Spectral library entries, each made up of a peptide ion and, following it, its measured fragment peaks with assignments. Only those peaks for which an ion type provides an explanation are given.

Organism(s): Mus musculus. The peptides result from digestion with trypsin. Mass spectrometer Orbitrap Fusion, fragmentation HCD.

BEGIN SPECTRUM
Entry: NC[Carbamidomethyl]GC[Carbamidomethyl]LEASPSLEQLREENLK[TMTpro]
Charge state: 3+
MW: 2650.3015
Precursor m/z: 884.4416
| peak_mz | relative abundance | assignment |
| ----- | ----- | ----- |
| 247.087 | 10 | a2+ |
| 258.055 | 11 | b2-NH3+ |
| 275.082 | 59 | b2+ |
| 305.216 | 8 | intact tag |
| 315.077 | 13 | b3-NH3+ |
| 332.103 | 27 | b3+ |
| 378.091 | 17 | internal C[Carbamidomethyl]GC[Carbamidomethyl] |
| 451.322 | 27 | y1+ |
| 464.140 | 8 | a4+ |
| 492.135 | 12 | b4+ |
| 564.404 | 7 | y2+ |
| 667.393 | 9 | y8++ |
| 678.448 | 7 | y3+ |
| 731.915 | 7 | y9++ |
| 871.991 | 6 | y12-NH3++ |
| 880.499 | 64 | y12++ |
| 881.000 | 100 | y12++ 13C |
| 915.498 | 6 | y13-NH3++ |
| 924.015 | 41 | y13++ |
| 924.516 | 62 | y13++ 13C |
| 951.029 | 6 | y14-NH3++ |
| 959.534 | 42 | y14++ |
| 960.035 | 73 | y14++ 13C |
| 1015.048 | 7 | y15-H2O++ |
| 1015.550 | 15 | y15-NH3++ |
| 1024.054 | 26 | y15++ |
| 1024.555 | 55 | y15++ 13C |
| 1080.596 | 11 | y16++ |
END SPECTRUM
P(correct): 0.99

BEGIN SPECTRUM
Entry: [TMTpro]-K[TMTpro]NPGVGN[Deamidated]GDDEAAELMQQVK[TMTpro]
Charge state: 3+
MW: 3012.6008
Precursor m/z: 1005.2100
| peak_mz | relative abundance | assignment |
| ----- | ----- | ----- |
| 305.216 | 21 | intact tag |
| 369.263 | 16 | b1++ |
| 388.167 | 7 | internal MQQ |
| 426.285 | 17 | b2++ |
| 451.322 | 100 | y1+ |
| 503.323 | 28 | b4++ |
| 550.391 | 61 | y2+ |
| 552.857 | 32 | b5++ |
| 581.368 | 16 | b6++ |
| 638.882 | 78 | b7++ |
| 660.440 | 8 | y3-H2O+ |
| 661.424 | 17 | y3-NH3+ |
| 667.391 | 7 | b8++ |
| 678.450 | 25 | y3+ |
| 724.904 | 18 | b9++ |
| 737.518 | 20 | b1+ |
| 782.419 | 39 | b10++ |
| 789.481 | 21 | y4-NH3+ |
| 806.510 | 38 | y4+ |
| 846.942 | 31 | b11++ |
| 851.562 | 42 | b2+ |
| 882.460 | 44 | b12++ |
| 917.976 | 17 | b13++ |
| 918.479 | 26 | b13++ 13C |
| 937.550 | 32 | y5+ |
| 973.991 | 8 | b14-NH3++ |
| 982.499 | 78 | b14++ |
| 1039.043 | 32 | b15++ |
| 1050.632 | 26 | y6+ |
| 1104.569 | 8 | b16++ |
| 1104.705 | 12 | b5+ |
| 1161.726 | 9 | b6+ |
| 1168.595 | 11 | b17++ |
| 1276.762 | 11 | b7+ |
END SPECTRUM
P(correct): 0.99